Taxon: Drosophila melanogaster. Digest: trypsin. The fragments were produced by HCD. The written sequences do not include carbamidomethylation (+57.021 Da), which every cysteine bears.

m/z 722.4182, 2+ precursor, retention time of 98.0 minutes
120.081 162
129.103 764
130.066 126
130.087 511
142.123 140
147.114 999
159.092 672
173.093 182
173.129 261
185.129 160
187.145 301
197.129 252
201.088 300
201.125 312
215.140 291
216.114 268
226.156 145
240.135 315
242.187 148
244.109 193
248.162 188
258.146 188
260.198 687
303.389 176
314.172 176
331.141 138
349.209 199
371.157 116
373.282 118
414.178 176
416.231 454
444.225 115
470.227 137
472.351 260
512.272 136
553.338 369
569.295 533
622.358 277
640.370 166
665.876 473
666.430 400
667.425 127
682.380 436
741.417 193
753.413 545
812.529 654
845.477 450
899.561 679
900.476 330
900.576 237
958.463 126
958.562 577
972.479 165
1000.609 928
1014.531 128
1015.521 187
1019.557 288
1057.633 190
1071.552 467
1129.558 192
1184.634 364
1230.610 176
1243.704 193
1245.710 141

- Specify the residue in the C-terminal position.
  Residue: lysine (K).

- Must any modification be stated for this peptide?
  No, there is none to report.

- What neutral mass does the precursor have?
  Result 1442.822 Da; calc: (m/z − 1.00728) × 2.

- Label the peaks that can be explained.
  y1-H2O at 129.10; y1-NH3 at 130.09; y1 at 147.11; imm. W at 159.09; a2 at 173.13; b2 at 201.13; int(GW-CO) at 216.11; int(PK) at 226.16; b3-H2O at 240.14; y2-H2O at 242.19; int(GW) at 244.11; b3 at 258.15; y2 at 260.20; int(SGW) at 331.14; y3 at 373.28; a4 at 416.23; b4 at 444.23; y4 at 472.35; int(PKDVI) at 553.34; y11 2+ at 622.36; y12 2+ at 665.88; y7 at 812.53; y8 at 899.56; b9 at 972.48; y9 at 1000.61; b10 at 1071.55; b11 at 1184.63; y11 at 1243.70

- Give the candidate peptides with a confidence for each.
    ISGWTSPKDVILK (99%)